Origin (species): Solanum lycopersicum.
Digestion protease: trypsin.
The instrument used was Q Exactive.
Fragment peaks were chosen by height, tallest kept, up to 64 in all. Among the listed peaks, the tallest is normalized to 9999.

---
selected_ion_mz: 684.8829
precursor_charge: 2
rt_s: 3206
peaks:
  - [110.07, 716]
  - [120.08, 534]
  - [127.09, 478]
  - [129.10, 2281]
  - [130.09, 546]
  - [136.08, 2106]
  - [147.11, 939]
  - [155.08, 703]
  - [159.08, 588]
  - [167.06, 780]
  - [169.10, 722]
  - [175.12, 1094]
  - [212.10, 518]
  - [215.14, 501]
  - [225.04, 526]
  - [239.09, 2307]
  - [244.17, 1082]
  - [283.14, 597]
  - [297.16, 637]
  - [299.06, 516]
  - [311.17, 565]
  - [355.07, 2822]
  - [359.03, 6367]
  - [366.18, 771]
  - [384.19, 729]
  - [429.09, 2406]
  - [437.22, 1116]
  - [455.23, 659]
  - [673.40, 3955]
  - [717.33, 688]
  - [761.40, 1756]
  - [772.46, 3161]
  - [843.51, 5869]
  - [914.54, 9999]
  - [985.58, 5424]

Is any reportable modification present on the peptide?
No, nothing to report.

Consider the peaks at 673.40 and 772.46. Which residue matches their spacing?
A gap of 99.06 fits valine (V), residue mass 99.07.

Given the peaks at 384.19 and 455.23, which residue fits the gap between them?
Between the peaks lies a gap of 71.04, matching alanine (A), for which the residue mass is 71.04.

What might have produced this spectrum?
TGGPAAAAVGTQLVR
Estimated probability: 0.99
Runners-up: none

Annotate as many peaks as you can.
y9: 914.54
y8: 843.51
y10: 985.58
y6: 673.40
y7: 772.46
b6-18: 437.22
y1: 175.12
b5-18: 366.18
b5: 384.19
int PA: 169.10
int GP: 155.08
b6: 455.23
int GPAA: 297.16
int GGPA: 283.14
b2: 159.08
int PAAA: 311.17
int GGP: 212.10
int GP-28: 127.09

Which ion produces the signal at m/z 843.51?
At m/z 843.51: y8, corresponding to the last 8 residues (AVGTQLVR), charge 1+.

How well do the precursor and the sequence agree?
Computed m/z 684.8833, giving -0.6 ppm error.

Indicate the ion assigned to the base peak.
The peak at m/z 914.54 is the ion y9, which here means the last 9 residues (AAVGTQLVR), charge 1+.

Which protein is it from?
Urease accessory protein UreH-like transmembrane domain-containing protein (LOC101267456, A0A3Q7EUH3), residues 133 to 147.